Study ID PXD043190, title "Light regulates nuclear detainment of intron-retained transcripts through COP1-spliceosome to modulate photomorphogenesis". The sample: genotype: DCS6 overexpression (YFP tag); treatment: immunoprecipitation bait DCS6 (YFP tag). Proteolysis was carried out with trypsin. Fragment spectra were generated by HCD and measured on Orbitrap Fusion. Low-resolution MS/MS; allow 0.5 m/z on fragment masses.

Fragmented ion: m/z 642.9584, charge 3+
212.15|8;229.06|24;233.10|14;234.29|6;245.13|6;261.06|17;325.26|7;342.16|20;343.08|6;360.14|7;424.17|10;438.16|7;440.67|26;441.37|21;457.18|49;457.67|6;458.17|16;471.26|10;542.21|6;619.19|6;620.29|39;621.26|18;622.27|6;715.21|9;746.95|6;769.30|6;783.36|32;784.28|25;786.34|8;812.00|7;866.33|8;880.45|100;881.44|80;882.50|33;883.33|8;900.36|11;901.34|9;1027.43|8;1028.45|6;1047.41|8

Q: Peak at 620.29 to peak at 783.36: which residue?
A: The peaks are 163.07 apart, matching tyrosine (Y) with residue mass 163.06.

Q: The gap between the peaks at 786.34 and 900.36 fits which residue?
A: The separation is 114.02, consistent with asparagine (N) at residue mass 114.04.

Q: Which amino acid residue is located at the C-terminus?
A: It is arginine (R).

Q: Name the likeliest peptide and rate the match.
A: NNLEEDANFPYYPGQR, probability 0.99

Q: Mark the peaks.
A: {"y3": 360.14, "y4": 457.18, "y5": 620.29, "y6": 783.36, "y7": 880.45, "y7^2": 440.67, "y8": 1027.43, "b2": 229.06, "b3": 342.16, "b4": 471.26, "b6": 715.21, "b7": 786.34, "b8": 900.36, "b9": 1047.41, "b3-NH3": 325.26, "b7-NH3": 769.30, "y5 13C": 621.26, "y8 13C": 1028.45}

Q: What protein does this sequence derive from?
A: Probable ubiquitin-conjugating enzyme E2 23 (UBC23, Q9ZVX1), residues 243 to 258; number of other genes with the same peptide: 3.

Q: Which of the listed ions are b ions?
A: b2, b3, b4, b6, b7, b8 and b9.

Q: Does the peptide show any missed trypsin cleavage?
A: Zero.

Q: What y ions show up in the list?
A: y3, y4, y5, y6, y7 and y8.